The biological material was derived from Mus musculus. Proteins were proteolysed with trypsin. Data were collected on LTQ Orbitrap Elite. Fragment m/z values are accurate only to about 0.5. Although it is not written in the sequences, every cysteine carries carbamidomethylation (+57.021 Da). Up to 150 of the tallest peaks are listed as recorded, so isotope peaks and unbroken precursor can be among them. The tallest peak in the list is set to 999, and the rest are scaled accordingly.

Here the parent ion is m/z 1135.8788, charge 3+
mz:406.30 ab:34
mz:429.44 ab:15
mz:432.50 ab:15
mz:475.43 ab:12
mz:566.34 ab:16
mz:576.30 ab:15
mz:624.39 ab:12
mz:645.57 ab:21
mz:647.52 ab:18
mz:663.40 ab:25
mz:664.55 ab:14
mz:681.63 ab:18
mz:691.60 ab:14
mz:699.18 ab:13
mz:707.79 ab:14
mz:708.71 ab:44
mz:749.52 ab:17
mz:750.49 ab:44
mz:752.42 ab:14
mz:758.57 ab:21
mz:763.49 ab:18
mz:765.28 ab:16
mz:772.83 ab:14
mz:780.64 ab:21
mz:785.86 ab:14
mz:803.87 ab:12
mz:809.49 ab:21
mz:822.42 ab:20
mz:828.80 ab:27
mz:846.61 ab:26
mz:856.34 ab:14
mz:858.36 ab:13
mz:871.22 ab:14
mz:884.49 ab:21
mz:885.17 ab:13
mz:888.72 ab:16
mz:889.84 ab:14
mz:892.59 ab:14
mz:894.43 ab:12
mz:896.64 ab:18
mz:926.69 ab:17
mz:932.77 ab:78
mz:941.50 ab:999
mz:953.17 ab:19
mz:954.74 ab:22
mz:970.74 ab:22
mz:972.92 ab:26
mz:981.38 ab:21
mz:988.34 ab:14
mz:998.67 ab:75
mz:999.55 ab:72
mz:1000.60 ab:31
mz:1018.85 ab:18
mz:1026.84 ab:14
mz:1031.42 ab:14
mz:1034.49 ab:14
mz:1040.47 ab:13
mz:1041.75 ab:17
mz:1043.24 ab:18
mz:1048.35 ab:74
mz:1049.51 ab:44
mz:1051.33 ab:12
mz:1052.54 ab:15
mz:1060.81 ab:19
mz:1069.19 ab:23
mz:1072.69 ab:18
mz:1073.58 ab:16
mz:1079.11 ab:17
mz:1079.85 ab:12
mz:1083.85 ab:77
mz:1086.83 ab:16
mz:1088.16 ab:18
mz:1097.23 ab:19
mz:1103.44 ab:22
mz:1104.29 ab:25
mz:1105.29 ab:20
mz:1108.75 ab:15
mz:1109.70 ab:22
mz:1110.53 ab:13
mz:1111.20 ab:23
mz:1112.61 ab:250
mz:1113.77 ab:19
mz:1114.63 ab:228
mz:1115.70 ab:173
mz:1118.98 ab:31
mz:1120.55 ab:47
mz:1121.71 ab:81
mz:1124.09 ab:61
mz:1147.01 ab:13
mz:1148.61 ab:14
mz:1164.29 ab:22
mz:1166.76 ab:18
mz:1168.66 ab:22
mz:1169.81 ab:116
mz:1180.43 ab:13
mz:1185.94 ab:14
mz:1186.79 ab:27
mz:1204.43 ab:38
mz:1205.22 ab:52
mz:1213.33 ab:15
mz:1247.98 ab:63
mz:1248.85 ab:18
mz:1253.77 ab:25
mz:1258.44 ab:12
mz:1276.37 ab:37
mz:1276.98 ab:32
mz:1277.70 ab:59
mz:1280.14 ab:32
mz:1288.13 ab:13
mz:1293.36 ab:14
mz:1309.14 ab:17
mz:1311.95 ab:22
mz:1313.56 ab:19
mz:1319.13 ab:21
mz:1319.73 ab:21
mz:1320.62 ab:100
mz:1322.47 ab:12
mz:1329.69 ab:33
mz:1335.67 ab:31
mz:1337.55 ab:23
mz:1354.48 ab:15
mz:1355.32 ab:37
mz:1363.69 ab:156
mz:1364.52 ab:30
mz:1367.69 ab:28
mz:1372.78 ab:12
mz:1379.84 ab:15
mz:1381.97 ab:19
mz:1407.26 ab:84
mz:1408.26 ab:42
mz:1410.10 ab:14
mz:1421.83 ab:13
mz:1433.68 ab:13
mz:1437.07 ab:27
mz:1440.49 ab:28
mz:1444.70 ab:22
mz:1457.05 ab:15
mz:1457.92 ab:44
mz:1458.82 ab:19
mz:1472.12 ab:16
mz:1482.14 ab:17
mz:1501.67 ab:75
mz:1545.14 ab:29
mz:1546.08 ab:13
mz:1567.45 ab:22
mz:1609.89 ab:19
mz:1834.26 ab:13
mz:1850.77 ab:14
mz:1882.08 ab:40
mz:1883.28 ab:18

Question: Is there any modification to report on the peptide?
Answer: Modified: yes (acetylation on the N-terminus and oxidation on M1).

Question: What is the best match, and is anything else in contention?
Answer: [Acetyl]-M[Oxidation]ESSTSSSGSALGAVDPQLQHFIEVETQKQR
Conf.: 99%

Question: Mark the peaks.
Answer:
| m/z | ion |
|---|---|
| 941.50 | y15++ |
| 1363.69 | y25++ |
| 1083.85 | y18++ |
| 998.67 | y16++ |
| 1277.70 | y10+ |
| 1204.43 | y21++ |
| 1276.37 | y23++ |
| 406.30 | b3+ |
| 1168.66 | y20++ |
| 1319.73 | y24++ |
| 981.38 | b10-H2O+ |

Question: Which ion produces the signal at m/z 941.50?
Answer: That peak, m/z 941.50, is y15++: the last 15 residues (PQLQHFIEVETQKQR), charge 2+.

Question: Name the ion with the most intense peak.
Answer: For m/z 941.50, the assignment is y15++: the last 15 residues (PQLQHFIEVETQKQR), charge 2+.

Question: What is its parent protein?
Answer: Mitochondrial import inner membrane translocase subunit Tim8 A (Timm8a1, Q9WVA2), residues 1 to 31.